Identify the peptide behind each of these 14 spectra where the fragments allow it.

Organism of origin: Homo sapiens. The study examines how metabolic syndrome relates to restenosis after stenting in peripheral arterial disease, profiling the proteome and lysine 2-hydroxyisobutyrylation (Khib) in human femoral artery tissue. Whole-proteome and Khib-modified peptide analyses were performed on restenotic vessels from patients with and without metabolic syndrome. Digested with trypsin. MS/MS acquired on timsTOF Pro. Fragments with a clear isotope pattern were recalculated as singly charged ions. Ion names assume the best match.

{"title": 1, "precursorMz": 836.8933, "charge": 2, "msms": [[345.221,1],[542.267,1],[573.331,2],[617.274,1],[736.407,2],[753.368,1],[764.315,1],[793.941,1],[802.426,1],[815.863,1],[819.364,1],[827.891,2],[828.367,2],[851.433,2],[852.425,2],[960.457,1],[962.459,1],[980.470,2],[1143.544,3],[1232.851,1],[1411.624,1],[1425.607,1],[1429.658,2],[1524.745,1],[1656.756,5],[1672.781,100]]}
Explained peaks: 345.221 (y3 +GLR); 573.331 (y5 +VE); 736.407 (y6 +Y); 851.433 (y7 +D); 980.470 (y8 +E); 1143.544 (y9 +Y); 1429.658 (y12 +QGT); 962.459 (y8-H2O); 1411.624 (y12-H2O); 827.891 (p-H2O^2); 828.367 (p-NH3^2); 1672.781 (p)
Match: KDQGTYEDYVEGLR (0.90)
Species: Homo sapiens; Observed mass: 1671.772 Da; Stretches of unproven order: K1-D2, Q3-T5, V10-E11, G12-R14

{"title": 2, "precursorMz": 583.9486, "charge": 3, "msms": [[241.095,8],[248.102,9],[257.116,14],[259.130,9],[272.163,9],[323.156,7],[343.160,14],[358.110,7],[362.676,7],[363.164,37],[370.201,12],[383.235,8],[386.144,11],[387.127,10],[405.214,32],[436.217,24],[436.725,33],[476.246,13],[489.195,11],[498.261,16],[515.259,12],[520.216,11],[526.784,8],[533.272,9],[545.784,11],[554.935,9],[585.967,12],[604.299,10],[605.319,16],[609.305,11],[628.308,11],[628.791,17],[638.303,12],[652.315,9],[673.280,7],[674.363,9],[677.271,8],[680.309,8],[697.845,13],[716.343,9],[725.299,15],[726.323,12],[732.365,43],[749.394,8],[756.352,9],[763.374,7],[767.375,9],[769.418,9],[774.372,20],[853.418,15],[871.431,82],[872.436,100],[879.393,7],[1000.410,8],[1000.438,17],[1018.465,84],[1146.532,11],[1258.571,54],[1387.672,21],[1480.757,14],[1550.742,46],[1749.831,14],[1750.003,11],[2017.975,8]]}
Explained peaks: none made
Match: no peptide assigned
Observed mass: 1748.824 Da

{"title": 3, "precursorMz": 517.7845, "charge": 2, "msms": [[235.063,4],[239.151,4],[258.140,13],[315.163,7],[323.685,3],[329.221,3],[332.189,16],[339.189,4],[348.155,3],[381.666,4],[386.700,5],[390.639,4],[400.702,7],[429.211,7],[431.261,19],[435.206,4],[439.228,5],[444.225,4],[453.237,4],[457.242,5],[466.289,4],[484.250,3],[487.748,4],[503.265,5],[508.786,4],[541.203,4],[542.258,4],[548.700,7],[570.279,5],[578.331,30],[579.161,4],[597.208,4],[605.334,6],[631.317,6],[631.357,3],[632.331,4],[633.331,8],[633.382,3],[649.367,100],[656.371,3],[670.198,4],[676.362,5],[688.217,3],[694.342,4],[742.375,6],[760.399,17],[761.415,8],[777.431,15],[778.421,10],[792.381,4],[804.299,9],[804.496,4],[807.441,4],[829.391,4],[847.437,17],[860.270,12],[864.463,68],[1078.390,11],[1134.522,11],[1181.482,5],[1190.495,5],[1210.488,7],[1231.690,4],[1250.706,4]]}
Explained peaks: 332.189 (y3 +GQK); 431.261 (y4 +V); 578.331 (y5 +F); 649.367 (y6 +A); 777.431 (y7 +Q); 864.463 (y8 +S); 457.242 (b5); 760.399 (b8 +FVG); 315.163 (y3-NH3); 847.437 (y8-NH3); 439.228 (b5-H2O); 508.786 (p-H2O^2)
Match: GLSQAFVGQK (0.99)
Species: Homo sapiens; Observed mass: 1033.554 Da; Stretches of unproven order: G1-L2, Q9-K10

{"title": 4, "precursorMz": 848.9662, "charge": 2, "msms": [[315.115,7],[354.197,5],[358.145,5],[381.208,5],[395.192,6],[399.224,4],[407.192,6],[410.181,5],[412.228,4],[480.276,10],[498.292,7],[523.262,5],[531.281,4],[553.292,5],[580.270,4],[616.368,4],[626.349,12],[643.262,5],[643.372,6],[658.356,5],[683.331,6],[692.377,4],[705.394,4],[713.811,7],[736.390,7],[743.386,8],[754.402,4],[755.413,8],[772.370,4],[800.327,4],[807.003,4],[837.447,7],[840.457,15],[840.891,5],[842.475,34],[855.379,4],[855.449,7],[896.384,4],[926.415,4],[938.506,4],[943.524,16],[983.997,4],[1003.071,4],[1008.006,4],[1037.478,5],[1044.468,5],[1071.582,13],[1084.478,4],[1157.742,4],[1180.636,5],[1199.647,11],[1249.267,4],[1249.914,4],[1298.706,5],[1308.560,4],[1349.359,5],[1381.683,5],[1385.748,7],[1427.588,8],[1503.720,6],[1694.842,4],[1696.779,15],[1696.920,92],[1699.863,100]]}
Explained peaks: 616.368 (y6); 842.475 (y8 +PE); 943.524 (y9 +T); 1071.582 (y10 +Q); 1199.647 (y11 +Q); 1298.706 (y12 +V); 1385.748 (y13 +S); 399.224 (b4); 498.292 (b5 +V); 626.349 (b6 +Q); 754.402 (b7 +Q); 855.449 (b8 +T); 381.208 (b4-H2O); 480.276 (b5-H2O); 736.390 (b7-H2O); 837.447 (b8-H2O); 840.457 (p-NH3^2); 1696.920 (p)
Match: PTLSVQQTPEGSLLAR (0.90)
Species: Homo sapiens; Observed mass: 1695.918 Da; Stretches of unproven order: P1-L3, P9-E10, G11-R16

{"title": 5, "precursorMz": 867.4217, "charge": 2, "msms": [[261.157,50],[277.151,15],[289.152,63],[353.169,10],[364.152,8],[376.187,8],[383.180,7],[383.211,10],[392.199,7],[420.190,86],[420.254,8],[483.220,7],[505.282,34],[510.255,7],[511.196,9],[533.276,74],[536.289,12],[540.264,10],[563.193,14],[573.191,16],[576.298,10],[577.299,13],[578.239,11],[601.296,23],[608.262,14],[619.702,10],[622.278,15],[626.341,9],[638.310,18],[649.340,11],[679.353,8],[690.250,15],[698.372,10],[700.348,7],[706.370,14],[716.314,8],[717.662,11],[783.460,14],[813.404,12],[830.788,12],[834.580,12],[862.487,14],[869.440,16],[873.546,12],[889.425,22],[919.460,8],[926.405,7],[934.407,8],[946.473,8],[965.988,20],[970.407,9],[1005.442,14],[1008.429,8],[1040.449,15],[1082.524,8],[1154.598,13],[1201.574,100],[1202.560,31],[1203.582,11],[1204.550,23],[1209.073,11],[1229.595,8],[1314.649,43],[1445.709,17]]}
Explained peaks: 576.298 (y4); 934.407 (y7 +DQD); 1005.442 (y8 +A); 1201.574 (y10 +PV); 601.296 (y10^2); 1314.649 (y11 +L); 1445.709 (y12 +M); 289.152 (b2 +(+26)-YV); 420.190 (b3 +M); 533.276 (b4 +L); 261.157 (a2); 392.199 (a3); 505.282 (a4)
Match: (+26)-YVMLPVADQDQC(cam)IR (0.40)
Observed mass: 1732.829 Da

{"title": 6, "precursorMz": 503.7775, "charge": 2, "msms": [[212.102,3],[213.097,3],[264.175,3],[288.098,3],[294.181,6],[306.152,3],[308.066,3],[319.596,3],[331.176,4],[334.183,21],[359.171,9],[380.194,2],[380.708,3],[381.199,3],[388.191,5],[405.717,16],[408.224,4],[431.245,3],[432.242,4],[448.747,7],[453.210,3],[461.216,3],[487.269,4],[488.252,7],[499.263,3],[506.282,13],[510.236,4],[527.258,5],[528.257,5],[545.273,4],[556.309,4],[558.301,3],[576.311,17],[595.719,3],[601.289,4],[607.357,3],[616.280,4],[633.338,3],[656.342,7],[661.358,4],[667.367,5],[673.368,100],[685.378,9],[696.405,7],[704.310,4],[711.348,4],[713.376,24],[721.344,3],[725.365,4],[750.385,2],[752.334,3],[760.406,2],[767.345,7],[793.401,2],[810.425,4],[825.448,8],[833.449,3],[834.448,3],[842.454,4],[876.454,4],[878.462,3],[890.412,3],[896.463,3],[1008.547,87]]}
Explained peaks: 294.181 (y2 +FK); 408.224 (y3 +N); 576.311 (y5 +AP); 673.368 (y6 +P); 810.425 (y7 +H); 405.717 (y7^2); 334.183 (b3 +(+26)-IGH); 431.245 (b4 +P); 713.376 (b7 +APN); 487.269 (y4-H2O); 488.252 (y4-NH3); 656.342 (y6-NH3); 793.401 (y7-NH3); 685.378 (a7); 212.102 (int. PN); 359.171 (int. PNF); 380.194 (int. PAPN); 527.258 (int. PAPNF)
Match: (+26)-IGHPAPNFK (0.90)
Species: Homo sapiens; Observed mass: 1005.540 Da; Stretches of unproven order: I1-G2, A5-P6, F8-K9

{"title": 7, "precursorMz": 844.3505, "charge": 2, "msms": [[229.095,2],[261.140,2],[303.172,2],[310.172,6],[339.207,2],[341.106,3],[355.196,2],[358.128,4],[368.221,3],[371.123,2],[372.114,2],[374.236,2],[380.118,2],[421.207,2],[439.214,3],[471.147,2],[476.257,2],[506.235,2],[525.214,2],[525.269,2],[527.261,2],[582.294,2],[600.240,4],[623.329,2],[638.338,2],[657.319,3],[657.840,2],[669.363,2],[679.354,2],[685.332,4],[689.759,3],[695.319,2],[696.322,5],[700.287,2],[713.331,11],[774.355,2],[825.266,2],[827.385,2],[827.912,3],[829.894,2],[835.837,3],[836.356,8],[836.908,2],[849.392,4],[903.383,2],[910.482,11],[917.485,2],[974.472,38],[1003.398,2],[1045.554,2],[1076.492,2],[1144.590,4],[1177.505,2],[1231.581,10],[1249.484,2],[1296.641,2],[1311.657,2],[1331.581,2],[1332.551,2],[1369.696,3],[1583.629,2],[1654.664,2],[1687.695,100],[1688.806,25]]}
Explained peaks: 310.172 (y2 +YK); 439.214 (y3 +E); 1003.398 (y7); 229.095 (b2 +NN); 1249.484 (b10); 421.207 (y3-H2O); 341.106 (b3-NH3); 835.837 (p-NH3^2); 1687.695 (p)
Match: NNEPVMYTYDEYK plus a sodium ion in place of a proton (+21.982 Da), site not determined (0.40)
Observed mass: 1686.686 Da

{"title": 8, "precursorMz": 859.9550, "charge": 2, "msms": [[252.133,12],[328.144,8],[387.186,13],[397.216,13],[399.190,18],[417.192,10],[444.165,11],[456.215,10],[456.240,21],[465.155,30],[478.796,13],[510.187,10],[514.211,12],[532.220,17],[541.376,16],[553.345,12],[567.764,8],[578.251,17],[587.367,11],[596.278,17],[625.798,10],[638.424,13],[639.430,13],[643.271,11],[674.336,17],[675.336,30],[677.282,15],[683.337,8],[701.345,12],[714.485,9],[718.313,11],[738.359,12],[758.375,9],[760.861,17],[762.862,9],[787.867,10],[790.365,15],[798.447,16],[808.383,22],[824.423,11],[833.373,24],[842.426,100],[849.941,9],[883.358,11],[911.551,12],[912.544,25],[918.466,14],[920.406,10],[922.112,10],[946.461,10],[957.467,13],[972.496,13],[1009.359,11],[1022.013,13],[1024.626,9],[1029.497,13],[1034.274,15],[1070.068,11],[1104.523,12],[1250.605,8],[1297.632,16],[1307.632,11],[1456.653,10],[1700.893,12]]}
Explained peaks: 541.376 (y5); 638.424 (y6 +P); 798.447 (y7 +C(cam)); 911.551 (y8 +L); 1024.626 (y9 +L); 532.220 (b5); 808.383 (b7 +YL); 514.211 (b5-H2O); 677.282 (b6-H2O); 790.365 (b7-H2O)
Match: SVEDTYLLC(cam)PAPILK (0.90)
Species: Homo sapiens; Observed mass: 1717.895 Da; Stretches of unproven order: S1-T5, A11-K15

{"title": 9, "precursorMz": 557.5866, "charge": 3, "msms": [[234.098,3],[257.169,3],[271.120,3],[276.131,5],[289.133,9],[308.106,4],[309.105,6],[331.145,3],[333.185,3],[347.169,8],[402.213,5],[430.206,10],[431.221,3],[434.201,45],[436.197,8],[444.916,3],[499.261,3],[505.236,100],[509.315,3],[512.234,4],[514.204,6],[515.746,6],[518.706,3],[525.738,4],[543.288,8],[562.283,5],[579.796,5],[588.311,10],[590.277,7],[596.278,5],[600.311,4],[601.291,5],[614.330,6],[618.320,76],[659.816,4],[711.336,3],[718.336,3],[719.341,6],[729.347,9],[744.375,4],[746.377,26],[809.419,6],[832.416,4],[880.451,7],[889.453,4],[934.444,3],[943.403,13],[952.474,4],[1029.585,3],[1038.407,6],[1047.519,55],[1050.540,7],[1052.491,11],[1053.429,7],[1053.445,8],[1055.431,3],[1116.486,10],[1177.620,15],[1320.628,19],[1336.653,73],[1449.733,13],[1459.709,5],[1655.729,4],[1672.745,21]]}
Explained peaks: 347.169 (y3 +DGR); 434.201 (y4 +S); 505.236 (y5 +A); 618.320 (y6 +L); 746.377 (y7 +Q); 1047.519 (y10 +PGF); 588.311 (y11^2 +K); 1053.429 (b8); 600.311 (y6-H2O); 601.291 (y6-NH3); 729.347 (y7-NH3); 515.746 (y10-NH3^2); 579.796 (y11-NH3^2); 659.816 (y12-NH3^2); 518.706 (b8-NH3^2); 308.106 (a2); 289.133 (int. C(cam)K); 402.213 (int. IC(cam)K); 430.206 (int. PGFQ); 543.288 (int. PGFQL); 614.330 (int. PGFQLA)
Match: C(cys)IC(cam)KPGFQLASDGR (0.85)
Species: Homo sapiens; Observed mass: 1669.738 Da; Stretches of unproven order: C1-C3, P5-F7, D12-R14

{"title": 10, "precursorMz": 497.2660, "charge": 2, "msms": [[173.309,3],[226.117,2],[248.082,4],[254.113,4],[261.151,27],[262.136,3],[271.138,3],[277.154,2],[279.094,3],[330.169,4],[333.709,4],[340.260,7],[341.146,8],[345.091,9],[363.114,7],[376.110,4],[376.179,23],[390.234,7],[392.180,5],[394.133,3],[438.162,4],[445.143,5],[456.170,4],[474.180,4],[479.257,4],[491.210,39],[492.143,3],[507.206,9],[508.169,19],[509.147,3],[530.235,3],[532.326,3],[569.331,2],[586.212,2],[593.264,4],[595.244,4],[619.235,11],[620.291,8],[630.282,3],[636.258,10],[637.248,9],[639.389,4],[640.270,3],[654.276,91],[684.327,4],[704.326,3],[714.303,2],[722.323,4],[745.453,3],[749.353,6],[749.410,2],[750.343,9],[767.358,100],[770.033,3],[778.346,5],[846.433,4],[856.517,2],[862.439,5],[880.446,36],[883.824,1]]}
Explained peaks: 261.151 (y2 +NK); 376.179 (y3 +N(deam)); 491.210 (y4 +D); 654.276 (y5 +Y); 767.358 (y6 +I); 880.446 (y7 +L); 340.260 (b3 +LLI); 474.180 (y4-NH3); 636.258 (y5-H2O); 637.248 (y5-NH3); 749.353 (y6-H2O); 750.343 (y6-NH3); 862.439 (y7-H2O); 277.154 (int. IY); 392.180 (int. IYD); 507.206 (int. IYDN(deam)); 508.169 (int. YDN(deam)N)
Match: LLIYDN(deam)NK (0.50); LLIYDNN(deam)K (0.50)
Positional isomers that this scan does not fully resolve.
Species: Homo sapiens; Observed mass: 992.517 Da

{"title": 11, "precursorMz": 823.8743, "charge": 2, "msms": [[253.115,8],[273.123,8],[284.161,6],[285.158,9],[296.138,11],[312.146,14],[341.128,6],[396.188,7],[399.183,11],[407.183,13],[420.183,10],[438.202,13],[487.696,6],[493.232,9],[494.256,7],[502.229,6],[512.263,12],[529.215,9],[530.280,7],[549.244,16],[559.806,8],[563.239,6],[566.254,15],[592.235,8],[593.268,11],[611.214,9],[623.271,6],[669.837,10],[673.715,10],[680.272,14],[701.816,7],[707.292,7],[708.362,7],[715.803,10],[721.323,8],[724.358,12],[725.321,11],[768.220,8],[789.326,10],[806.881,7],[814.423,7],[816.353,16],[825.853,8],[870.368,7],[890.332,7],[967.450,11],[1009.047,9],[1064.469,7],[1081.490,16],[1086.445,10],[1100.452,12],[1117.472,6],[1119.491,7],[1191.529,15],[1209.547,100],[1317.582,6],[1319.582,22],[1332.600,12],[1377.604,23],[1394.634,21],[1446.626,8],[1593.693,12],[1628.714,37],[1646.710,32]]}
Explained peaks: 253.115 (y2 +SF); 438.202 (y4 +QG); 566.254 (y5 +Q); 1117.472 (y10); 1317.582 (y12 +SL); 530.280 (b5); 724.358 (b7 +GH); 967.450 (b9 +NE); 1081.490 (b10 +N); 1209.547 (b11 +Q); 1394.634 (b13 +QG); 420.183 (y4-H2O); 1100.452 (y10-NH3); 399.183 (b4-H2O); 512.263 (b5-H2O); 1064.469 (b10-NH3); 1191.529 (b11-H2O); 1319.582 (b12-H2O); 1377.604 (b13-NH3)
Match: DLTSLGHNENQQGSF (0.99)
Species: Homo sapiens; Observed mass: 1645.734 Da; Stretches of unproven order: D1-T3, S4-L5, G6-H7, N8-E9, Q12-G13, S14-F15

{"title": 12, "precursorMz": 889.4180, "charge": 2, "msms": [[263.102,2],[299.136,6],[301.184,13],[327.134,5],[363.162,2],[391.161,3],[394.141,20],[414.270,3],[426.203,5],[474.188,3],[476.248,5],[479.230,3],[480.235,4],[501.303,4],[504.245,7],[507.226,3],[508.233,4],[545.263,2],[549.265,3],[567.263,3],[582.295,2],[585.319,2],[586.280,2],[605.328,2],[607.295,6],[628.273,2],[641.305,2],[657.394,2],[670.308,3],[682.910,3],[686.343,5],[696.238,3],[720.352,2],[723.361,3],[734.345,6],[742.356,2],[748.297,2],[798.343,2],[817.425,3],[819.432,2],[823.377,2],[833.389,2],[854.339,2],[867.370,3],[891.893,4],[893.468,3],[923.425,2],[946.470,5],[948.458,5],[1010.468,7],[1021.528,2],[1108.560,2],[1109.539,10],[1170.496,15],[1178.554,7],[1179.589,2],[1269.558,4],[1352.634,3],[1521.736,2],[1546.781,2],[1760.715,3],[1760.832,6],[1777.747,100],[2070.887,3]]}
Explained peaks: 301.184 (y3 +PGK); 414.270 (y4 +I); 501.303 (y5 +S); 657.394 (y7 +GV); 817.425 (y8 +C(cam)); 946.470 (y9 +E); 1109.539 (y10 +Y); 1352.634 (y12 +GW); 327.134 (b2 +YY); 426.203 (b3 +V); 299.136 (a2)
Match: YYVGWYEC(cam)GVSIPGK (0.99)
Species: Homo sapiens; Observed mass: 1776.821 Da; Stretches of unproven order: G4-W5, G9-V10, P13-K15

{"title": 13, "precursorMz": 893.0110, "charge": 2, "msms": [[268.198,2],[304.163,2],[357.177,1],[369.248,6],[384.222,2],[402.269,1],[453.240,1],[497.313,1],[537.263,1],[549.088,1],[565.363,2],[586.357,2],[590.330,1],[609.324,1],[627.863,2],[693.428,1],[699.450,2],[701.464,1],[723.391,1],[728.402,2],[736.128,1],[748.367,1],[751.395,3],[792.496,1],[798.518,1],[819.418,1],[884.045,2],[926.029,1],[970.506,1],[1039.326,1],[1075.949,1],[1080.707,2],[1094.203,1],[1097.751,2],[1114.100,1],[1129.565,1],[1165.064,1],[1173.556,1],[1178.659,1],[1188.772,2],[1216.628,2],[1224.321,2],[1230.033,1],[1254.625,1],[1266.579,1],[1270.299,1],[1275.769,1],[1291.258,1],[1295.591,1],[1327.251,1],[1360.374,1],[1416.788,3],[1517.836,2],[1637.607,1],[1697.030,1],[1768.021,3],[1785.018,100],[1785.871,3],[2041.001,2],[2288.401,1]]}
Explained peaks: none made
Match: no peptide assigned
Observed mass: 1784.007 Da

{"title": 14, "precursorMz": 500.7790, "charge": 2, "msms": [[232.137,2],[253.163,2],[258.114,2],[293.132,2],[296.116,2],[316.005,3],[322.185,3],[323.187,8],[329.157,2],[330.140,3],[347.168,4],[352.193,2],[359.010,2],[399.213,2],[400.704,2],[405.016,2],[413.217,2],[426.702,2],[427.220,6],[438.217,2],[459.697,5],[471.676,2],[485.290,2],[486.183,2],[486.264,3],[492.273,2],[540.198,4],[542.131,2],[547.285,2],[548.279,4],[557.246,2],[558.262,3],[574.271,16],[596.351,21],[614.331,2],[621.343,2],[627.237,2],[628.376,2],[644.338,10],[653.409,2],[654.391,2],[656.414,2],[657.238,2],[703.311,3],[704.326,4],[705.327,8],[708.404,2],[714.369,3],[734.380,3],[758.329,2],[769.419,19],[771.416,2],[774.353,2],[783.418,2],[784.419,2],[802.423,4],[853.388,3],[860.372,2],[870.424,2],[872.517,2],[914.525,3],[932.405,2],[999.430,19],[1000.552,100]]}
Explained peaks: 232.137 (y2 +GR); 347.168 (y3 +N(deam)); 547.285 (y5 +SL); 644.338 (y6 +P); 654.391 (b6); 769.419 (b7 +N(deam)); 329.157 (y3-H2O); 330.140 (y3-NH3); 783.418 (y7-NH3); 492.273 (p-NH3^2); 1000.552 (p)
Match: SLRPSLN(deam)GR (0.45)
Observed mass: 999.543 Da